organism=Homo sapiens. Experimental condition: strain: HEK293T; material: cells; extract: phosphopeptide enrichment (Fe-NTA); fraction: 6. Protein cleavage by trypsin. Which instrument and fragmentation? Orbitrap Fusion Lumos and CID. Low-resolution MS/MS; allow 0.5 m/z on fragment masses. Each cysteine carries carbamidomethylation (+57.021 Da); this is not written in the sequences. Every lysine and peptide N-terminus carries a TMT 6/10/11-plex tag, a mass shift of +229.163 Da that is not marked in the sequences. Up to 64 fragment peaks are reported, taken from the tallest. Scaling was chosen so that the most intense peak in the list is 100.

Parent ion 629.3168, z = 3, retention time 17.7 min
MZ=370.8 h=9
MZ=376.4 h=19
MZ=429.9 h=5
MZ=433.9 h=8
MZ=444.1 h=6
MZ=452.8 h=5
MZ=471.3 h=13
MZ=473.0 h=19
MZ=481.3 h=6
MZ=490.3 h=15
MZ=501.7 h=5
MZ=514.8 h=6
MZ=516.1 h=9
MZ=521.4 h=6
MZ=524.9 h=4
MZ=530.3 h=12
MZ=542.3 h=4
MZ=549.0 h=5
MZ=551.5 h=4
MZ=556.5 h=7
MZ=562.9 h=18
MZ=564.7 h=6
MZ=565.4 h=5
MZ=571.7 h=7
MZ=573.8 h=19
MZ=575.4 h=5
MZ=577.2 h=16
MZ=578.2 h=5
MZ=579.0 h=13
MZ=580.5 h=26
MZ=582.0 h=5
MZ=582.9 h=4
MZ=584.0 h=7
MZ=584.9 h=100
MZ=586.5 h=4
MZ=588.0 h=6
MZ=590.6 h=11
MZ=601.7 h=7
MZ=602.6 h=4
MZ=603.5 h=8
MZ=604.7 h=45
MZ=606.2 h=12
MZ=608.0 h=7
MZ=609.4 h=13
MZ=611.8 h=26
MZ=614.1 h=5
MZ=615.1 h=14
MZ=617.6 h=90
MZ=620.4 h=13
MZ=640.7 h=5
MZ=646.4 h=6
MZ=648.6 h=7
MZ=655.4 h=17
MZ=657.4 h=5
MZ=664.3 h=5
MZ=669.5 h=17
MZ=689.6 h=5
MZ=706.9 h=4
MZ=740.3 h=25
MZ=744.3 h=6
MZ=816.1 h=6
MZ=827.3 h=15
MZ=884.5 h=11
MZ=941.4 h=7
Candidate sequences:
* PAASIASGGS[+79.9663]NSSNK - tentative
* PAASIASGGSNS[+79.9663]SNK - doubtful
* PAASIASGGSNSS[+79.9663]NK - doubtful
The site of the modification is ambiguous.
Protein match: SWI/SNF-related matrix-associated actin-dependent regulator of chromatin subfamily A member 5 (SMARCA5, O60264)
Location: 20-34
Protein's organism: Homo sapiens
Measured neutral mass: 1884.929 Da
Assigned peaks (first sequence):
376.4	y1
452.8	y7-H3PO4++
471.3	b9++
481.3	y8-H3PO4++
490.3	y2
501.7	y7++
524.9	y9-H3PO4++
530.3	y8++
562.9	b11-H3PO4++
573.8	y9++
577.2	y3
578.2	y3 iso1
609.4	y10++
611.8	b11++
655.4	b12++
664.3	y4
669.5	b5
706.9	b14-H3PO4++
740.3	b6
827.3	b7
884.5	b8
941.4	b9